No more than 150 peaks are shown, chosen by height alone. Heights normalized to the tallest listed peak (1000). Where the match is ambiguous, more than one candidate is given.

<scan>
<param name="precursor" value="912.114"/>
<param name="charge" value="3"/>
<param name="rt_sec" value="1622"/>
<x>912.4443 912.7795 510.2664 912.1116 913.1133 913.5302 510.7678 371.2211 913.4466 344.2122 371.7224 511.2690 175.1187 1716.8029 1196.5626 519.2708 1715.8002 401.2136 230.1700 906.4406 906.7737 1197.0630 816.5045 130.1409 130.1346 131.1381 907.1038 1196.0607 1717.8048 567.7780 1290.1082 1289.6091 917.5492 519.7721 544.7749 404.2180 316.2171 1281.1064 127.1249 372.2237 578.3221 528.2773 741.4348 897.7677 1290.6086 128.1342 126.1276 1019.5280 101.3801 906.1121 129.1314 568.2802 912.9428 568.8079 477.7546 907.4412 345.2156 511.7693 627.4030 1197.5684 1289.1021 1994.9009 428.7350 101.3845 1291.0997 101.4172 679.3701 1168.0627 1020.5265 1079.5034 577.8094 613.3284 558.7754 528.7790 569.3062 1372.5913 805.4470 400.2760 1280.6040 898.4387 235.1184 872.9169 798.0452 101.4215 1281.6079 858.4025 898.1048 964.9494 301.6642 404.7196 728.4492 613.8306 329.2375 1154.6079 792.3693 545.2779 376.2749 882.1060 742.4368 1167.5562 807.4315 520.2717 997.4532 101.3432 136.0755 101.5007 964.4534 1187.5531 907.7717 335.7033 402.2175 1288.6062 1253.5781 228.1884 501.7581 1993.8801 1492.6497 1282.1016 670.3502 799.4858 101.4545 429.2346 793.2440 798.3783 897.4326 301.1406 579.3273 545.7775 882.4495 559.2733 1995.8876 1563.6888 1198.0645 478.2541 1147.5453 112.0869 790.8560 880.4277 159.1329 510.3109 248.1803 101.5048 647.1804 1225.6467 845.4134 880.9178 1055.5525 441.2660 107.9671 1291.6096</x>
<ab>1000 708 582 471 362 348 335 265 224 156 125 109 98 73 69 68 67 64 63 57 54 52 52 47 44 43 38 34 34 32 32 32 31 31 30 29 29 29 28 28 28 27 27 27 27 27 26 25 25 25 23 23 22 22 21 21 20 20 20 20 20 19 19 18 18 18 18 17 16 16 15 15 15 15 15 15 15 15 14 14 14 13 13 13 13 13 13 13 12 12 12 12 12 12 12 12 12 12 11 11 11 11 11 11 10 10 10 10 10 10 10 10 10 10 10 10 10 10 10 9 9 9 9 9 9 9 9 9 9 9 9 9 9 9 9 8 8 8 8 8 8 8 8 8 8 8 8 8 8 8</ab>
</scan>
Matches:
1. [TMT6plex]-NPHTQFTVAGGC[Carbamidomethyl]TN[Deamidated]YDALRPER, probability 0.99
Theoretical neutral mass: 2733.3132 Da
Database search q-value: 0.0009
Species: Oceanidesulfovibrio marinus
Precursor neutral mass: 2733.320 Da
Fragment annotation:
- 112.0869: Imm-R-NH3
- 126.1276: reporter ion
- 127.1249: reporter ion
- 128.1342: reporter ion
- 129.1314: reporter ion
- 130.1346: reporter ion
- 130.1409: reporter ion
- 131.1381: reporter ion
- 136.0755: Imm-Y
- 175.1187: y1
- 230.1700: whole tag
- 235.1184: internal PH
- 316.2171: a1
- 335.7033: y5++
- 344.2122: b1
- 345.2156: b1 isotope
- 371.2211: y6++
- 371.7224: y6++ isotope
- 372.2237: y6++ 2nd isotope
- 401.2136: y3
- 402.2175: y3 isotope
- 404.2180: b5++
- 404.7196: b5++ isotope
- 428.7350: y7++
- 429.2346: y7++ isotope
- 441.2660: b2
- 477.7546: b6++
- 478.2541: b6++ isotope
- 501.7581: y8-NH3++
- 510.2664: y8++
- 510.7678: y8++ isotope
- 511.2690: y8++ 2nd isotope
- 511.7693: y8++ 3rd isotope
- 519.2708: b7-H2O++
- 519.7721: b7-H2O++ isotope
- 520.2717: b7-H2O++ 2nd isotope
- 528.2773: b7++
- 528.7790: b7++ isotope
- 558.7754: y9-H2O++
- 559.2733: y9-H2O++ isotope
- 567.7780: y9++
- 568.2802: y9++ isotope
- 568.8079: b8-H2O++
- 569.3062: b8-H2O++ isotope
- 577.8094: b8++
- 578.3221: b3
- 579.3273: b3 isotope
- 613.3284: b9++
- 613.8306: b9++ isotope
- 670.3502: b11++
- 679.3701: b4
- 741.4348: y6
- 742.4368: y6 isotope
- 790.8560: y14++
- 792.3693: b13-NH3++
- 807.4315: b5
- 858.4025: b14++
- 906.1121: p-H2O+++
- 906.4406: p-NH3+++
- 906.7737: p-NH3+++ isotope
- 907.1038: p-NH3+++ 2nd isotope
- 907.4412: p-NH3+++ 3rd isotope
- 912.1116: p+++
- 912.4443: p+++ isotope
- 912.7795: p+++ 2nd isotope
- 913.1133: p+++ 3rd isotope
- 964.4534: y17++
- 964.9494: y17++ isotope
- 997.4532: b16++
- 1019.5280: y8
- 1020.5265: y8 isotope
- 1055.5525: b7
- 1147.5453: y20++
- 1154.6079: b8
- 1167.5562: b19++
- 1168.0627: b19++ isotope
- 1187.5531: y21-NH3++
- 1196.0607: y21++
- 1196.5626: y21++ isotope
- 1197.0630: y21++ 2nd isotope
- 1197.5684: y21++ 3rd isotope
- 1225.6467: b9
- 1280.6040: b21++
- 1281.1064: b21++ isotope
- 1281.6079: b21++ 2nd isotope
- 1282.1016: b21++ 3rd isotope
- 1492.6497: y13-NH3
- 1563.6888: y14-NH3
- 1715.8002: b14
- 1716.8029: b14 isotope
- 1717.8048: b14 2nd isotope
- 1993.8801: b16

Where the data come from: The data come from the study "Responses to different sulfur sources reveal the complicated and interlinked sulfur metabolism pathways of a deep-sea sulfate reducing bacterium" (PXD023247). Source species: Oceanidesulfovibrio marinus. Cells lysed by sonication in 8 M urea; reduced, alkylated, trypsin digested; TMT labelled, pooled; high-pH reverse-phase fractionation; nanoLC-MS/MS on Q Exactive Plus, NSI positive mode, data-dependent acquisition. Sample conditions: run type: fraction series; strain: CS1; material: cells. enzyme=trypsin. Mass spectrometer Q Exactive Plus, fragmentation HCD.